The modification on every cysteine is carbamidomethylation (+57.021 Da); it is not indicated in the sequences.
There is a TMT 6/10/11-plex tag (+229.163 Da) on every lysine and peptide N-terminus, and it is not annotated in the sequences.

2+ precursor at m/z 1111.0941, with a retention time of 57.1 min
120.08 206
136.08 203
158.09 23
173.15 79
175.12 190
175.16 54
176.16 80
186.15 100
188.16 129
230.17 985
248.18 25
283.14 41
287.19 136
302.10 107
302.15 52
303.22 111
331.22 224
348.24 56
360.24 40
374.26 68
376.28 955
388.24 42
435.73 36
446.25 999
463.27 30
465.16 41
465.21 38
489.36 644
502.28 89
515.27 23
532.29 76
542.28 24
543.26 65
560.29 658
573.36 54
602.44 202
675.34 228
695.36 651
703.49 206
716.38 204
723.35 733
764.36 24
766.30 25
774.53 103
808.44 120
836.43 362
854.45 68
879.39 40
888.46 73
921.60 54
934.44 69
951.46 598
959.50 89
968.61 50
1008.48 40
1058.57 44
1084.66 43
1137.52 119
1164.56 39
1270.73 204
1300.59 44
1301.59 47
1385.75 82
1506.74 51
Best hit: TDNYIN(deam)GEYFATIIK
Match confidence: 99%
Not ruled out: nothing close
Chemical formula: C97[13C]8H159N19[15N]2O31 | Calculated monoisotopic mass: 2220.1720 Da | Precursor error: +0.7 ppm | Matched intensity: 79% | Backbone bonds with an ion: 14 of 14 | Source protein: AMP deaminase 1 (Ampd1, Q3V1D3) | Species: Mus musculus | Order not shown by the fragments: none
Assigned peaks:
b(2)	446.25
intact tag	230.17
y(1)	376.28
b(4)	723.35
b(3)	560.29
a(4)	695.36
y(2)	489.36
b(6)	951.46
b(5)	836.43
b(1)	331.22
y(4)	703.49
Imm-F	120.08
y(9)	1270.73
Imm-Y	136.08
y(3)	602.44
a(5)	808.44
b(8)	1137.52
a(1)	303.22
int. N(deam)GE	302.10
y(5)	774.53
y(10)	1385.75
a(3)	532.29
b(6)-NH3	934.44
b(3)-NH3	543.26
y(6)	921.60
b(9) 13C	1301.59
b(9)	1300.59
y(7)	1084.66
int. N(deam)GEY	465.16
b(7)	1008.48
b(3)-H2O	542.28

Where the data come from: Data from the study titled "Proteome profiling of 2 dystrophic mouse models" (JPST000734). The sample comes from Mus musculus. Experimental condition: strain: C57BL/6 background; material: tibialis anterior muscle; health: mixed: healthy and Duchenne muscular dystrophy models; time: 80 weeks of age; multiplexed genotypes: wild type, mdx, mdx52 (3 mice each); fraction: IEF fraction 08. Cleavage enzyme: trypsin. Instrument: Q Exactive; fragmentation: HCD.